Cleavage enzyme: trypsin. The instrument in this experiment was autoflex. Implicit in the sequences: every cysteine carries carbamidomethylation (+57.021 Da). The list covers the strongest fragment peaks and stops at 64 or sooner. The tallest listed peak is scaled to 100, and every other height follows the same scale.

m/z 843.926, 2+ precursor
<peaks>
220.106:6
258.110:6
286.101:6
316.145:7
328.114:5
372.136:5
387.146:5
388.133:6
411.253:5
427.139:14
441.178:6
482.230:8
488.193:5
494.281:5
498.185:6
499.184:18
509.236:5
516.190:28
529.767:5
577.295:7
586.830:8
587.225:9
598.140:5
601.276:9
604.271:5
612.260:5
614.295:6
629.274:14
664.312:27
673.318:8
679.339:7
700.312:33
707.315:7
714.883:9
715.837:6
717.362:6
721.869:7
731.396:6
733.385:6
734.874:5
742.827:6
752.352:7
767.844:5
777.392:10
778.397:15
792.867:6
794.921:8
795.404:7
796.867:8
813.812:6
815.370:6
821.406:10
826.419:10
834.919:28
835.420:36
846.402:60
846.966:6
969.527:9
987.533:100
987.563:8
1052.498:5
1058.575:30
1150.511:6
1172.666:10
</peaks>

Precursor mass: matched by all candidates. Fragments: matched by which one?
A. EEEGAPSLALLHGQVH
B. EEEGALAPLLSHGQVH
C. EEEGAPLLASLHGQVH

Option B, EEEGALAPLLSHGQVH. Series b and y, matched ions: 6 for A, 9 for B and 5 for C.

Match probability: 99%
Assignments: [(987.533, "y9+"), (835.420, "prec-NH3++"), (700.312, "b7+"), (1058.575, "y10+"), (834.919, "prec-H2O++"), (516.190, "b5+"), (664.312, "y6+"), (629.274, "b6+"), (427.139, "b4-H2O+"), (777.392, "y7+"), (714.883, "y14++"), (969.527, "y9-H2O+"), (388.133, "b3+"), (498.185, "b5-H2O+"), (488.193, "a5+")]